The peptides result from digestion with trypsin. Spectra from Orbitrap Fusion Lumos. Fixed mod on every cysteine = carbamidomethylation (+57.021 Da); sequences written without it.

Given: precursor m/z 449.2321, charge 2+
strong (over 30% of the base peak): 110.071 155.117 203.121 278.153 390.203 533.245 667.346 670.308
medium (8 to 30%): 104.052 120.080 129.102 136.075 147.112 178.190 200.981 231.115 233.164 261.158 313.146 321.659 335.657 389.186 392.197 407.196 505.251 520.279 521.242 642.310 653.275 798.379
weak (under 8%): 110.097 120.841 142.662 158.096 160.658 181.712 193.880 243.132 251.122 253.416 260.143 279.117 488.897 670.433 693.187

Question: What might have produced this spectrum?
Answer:
1. VMFLEMK [high, 99%]

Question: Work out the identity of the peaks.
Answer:
104.052 M immonium
120.080 F immonium
129.102 y1-18
147.112 y1
203.121 a2
231.115 b2
260.143 y2-18
278.153 y2
389.186 y3-18
390.203 internal FLE
392.197 internal MFL
407.196 y3
520.279 y4
521.242 internal MFLE
667.346 y5
798.379 y6

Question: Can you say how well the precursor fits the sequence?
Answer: The theoretical m/z is 449.2323, which gives an error of -0.4 ppm.

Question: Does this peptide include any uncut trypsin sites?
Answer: Count: 0.

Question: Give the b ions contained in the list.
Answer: b2.

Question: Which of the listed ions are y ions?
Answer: y1, y2, y3, y4, y5 and y6.